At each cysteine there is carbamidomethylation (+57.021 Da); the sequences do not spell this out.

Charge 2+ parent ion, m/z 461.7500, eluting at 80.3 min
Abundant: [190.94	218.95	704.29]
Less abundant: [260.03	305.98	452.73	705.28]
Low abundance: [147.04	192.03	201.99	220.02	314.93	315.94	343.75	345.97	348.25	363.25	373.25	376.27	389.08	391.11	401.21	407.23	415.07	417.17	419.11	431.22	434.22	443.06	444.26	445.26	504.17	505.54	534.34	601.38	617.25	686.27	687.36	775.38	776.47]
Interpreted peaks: 147.04 = y1+ | 190.94 = a2+ | 218.95 = b2+ | 260.03 = y2+ | 305.98 = b3+ | 389.08 = y3+ | 401.21 = b4-H2O+ | 419.11 = b4+ | 452.73 = p-H2O++ | 504.17 = y4+ | 534.34 = b5+ | 617.25 = y5+ | 686.27 = y6-H2O+ | 704.29 = y6+ | 705.28 = y6+ M+1 | 775.38 = y7+
Call: FASLDELK (99%)
Mass error: +5.1 ppm
Share of listed intensity explained: 80%
Bond coverage: 7 of 7
Organism: Escherichia coli
Stretches of unproven order: none

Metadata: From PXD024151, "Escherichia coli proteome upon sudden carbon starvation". Sample from Escherichia coli. Conditions of this sample: material: cells. enzyme=trypsin. The instrument was LTQ Orbitrap Elite, and the fragmentation method was CID. Fragment tolerance: 0.5 m/z.